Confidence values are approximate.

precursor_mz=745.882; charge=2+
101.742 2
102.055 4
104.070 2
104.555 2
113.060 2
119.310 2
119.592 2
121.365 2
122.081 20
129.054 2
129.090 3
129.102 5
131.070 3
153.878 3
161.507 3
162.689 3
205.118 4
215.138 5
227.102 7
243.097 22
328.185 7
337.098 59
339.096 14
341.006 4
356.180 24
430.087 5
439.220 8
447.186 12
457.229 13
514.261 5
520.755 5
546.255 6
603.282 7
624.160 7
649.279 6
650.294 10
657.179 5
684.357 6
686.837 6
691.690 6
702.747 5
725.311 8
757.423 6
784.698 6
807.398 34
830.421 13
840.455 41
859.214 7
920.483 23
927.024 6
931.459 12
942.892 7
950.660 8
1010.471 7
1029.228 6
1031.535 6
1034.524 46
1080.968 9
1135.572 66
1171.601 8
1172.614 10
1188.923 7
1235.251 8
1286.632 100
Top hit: [Acetyl]-AEITNIRPSFDVS (very high, 99%)
PTMs: acetylation on the N-terminus
Formula: C65H103N17O23
Calculated monoisotopic mass: 1489.7413 Da
Matched intensity: 58%
Taxon: Bos taurus
What each peak is: y2 (205.118), y7 (807.398), y8 (920.483), y9 (1034.524), y10 (1135.572), b2 (243.097), b3 (356.180), b4 (457.229), b6 (684.357), b7 (840.455), b10 (1171.601), b11 (1286.632), b4-H2O (439.220), a3 (328.185), IT internal (215.138), PSFD internal (447.186), PSFDV internal (546.255), immonium E (102.055), b10 isotope (1172.614)

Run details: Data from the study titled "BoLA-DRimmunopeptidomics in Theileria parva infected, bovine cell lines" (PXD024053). The material is from Bos taurus. Enzyme field: none; sample not digested.